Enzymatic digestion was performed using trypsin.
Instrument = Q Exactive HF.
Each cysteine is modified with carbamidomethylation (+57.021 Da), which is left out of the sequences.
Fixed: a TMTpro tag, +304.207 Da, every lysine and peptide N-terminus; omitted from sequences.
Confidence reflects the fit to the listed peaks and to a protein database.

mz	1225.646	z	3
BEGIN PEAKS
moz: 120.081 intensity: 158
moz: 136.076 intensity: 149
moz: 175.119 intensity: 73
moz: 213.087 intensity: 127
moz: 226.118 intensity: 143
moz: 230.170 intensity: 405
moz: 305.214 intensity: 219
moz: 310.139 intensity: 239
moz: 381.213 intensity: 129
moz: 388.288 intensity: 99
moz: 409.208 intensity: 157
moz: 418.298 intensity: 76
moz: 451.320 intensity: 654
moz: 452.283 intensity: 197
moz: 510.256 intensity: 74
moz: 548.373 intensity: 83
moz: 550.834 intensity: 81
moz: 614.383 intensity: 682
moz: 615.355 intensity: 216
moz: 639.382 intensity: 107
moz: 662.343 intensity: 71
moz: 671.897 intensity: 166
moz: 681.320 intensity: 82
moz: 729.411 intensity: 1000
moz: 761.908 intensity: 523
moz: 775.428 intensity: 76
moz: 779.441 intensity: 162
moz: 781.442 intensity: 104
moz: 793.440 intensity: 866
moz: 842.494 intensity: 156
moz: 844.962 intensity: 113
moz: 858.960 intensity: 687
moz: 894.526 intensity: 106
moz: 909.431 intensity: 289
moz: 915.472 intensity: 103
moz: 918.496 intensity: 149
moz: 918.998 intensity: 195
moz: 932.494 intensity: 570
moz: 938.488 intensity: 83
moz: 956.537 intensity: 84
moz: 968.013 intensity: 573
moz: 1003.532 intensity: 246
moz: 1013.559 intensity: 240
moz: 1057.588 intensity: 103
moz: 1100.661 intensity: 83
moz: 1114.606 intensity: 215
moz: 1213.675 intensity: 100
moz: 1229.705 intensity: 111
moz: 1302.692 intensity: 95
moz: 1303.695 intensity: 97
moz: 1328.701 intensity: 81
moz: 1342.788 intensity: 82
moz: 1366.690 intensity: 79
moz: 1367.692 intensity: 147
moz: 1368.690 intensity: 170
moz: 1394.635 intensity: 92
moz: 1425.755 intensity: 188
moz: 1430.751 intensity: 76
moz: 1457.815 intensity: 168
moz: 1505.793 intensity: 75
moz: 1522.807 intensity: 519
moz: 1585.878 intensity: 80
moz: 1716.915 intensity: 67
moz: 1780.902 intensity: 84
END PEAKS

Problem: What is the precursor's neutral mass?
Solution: By the relation M = (m/z − 1.00728) × 3, M is 3673.916 Da.

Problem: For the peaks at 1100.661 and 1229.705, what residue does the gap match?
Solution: A residue mass of 129.043, that of glutamate (E), matches the observed gap of 129.044.

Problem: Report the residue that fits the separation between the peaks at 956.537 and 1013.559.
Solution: Subtraction gives 57.022, which matches the residue mass of glycine (G) (57.021).

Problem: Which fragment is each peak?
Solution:
- 451.320: y1 +K
- 614.383: y2 +Y
- 729.411: y3 +D
- 842.494: y4 +L
- 956.537: y5 +N
- 1013.559: y6 +G
- 1114.606: y7 +T
- 1213.675: y8 +V
- 1328.701: y9 +D
- 1425.755: y10 +P
- 1522.807: y11 +P
- 761.908: y11^2
- 452.283: b1 +F
- 1100.661: b4 +SKE
- 550.834: b4^2
- 1229.705: b5 +E
- 615.355: b5^2
- 1342.788: b6 +I
- 671.897: b6^2
- 1457.815: b7 +D
- 1585.878: b8 +Q
- 793.440: b8^2
- 1716.915: b9 +M
- 858.960: b9^2
- 932.494: b10^2 +F
- 968.013: b11^2 +A
- 1003.532: b12^2 +A
- 1505.793: y11-NH3
- 213.087: int PD
- 310.139: int PPD
- 409.208: int PPDV
- 510.256: int PPDVT
- 120.081: imm. F
- 136.076: imm. Y
- 305.214: intact tag

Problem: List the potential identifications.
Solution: FSKEEIDQMFAAFPPDVTGNLDYK
Probability: 0.99
Lower-ranked matches: -

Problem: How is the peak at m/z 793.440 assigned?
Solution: m/z 793.440 represents b8^2, namely the first 8 residues (FSKEEIDQ), charge 2+.

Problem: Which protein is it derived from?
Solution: Myosin regulatory light chain 2, ventricular/cardiac muscle isoform (Myl2, P51667), residues 130 to 153.

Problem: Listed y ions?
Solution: y1, y2, y3, y4, y5, y6, y7, y8, y9, y10 and y11.

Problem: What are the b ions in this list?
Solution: b1, b4, b5, b6, b7, b8, b9, b10, b11 and b12.